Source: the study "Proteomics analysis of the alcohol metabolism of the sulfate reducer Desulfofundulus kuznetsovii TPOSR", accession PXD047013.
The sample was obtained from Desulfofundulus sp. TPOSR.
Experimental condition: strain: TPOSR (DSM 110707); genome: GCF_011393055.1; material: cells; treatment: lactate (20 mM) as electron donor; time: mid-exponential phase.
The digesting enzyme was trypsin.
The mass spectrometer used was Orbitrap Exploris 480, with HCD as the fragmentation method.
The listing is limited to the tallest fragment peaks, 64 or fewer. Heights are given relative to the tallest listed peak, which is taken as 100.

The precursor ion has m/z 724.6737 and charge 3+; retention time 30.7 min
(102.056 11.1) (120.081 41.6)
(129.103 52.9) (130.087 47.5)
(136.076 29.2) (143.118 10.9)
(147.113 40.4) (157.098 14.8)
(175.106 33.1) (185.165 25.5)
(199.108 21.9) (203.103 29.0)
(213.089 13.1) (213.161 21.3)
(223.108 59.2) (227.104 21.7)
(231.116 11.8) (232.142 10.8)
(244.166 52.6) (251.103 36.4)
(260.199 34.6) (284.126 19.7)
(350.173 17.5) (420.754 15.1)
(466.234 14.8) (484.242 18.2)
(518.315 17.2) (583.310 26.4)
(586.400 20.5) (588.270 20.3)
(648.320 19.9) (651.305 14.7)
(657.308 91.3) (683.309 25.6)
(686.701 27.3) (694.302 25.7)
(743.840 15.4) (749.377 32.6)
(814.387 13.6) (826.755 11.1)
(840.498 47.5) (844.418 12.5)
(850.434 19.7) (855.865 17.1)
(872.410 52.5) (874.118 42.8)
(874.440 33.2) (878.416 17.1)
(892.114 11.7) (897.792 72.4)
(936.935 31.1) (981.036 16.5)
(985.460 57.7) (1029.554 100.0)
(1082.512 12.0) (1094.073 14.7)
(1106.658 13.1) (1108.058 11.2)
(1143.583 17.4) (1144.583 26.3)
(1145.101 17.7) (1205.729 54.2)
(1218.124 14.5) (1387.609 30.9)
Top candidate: TTPEGSIVPDAGFETGTDDLK, carrying a sodium ion in place of a proton (+21.982 Da) at an undetermined site
Certainty: good
Protein: Dissimilatory adenylylsulfate reductase beta subunit (SAMN02745219_03057, A0A1M6L4Y0)
Neutral mass: 2170.999 Da
Marked peaks: y1 at 147.113; y2 at 260.199; y6 at 648.320; y7 at 749.377; y8 at 878.416; y10 at 1082.512; y13 at 1387.609; y13^2 at 694.302; y14^2 at 743.840; y17^2 at 872.410; y18^2 at 936.935; y19^2 at 985.460; y19^3 at 657.308; b2 at 203.103; y1-H2O at 129.103; y1-NH3 at 130.087; a2 at 175.106; PEG internal at 284.126; PEGSI internal at 484.242; PEGSIV internal at 583.310; Imm-E at 102.056; Imm-F at 120.081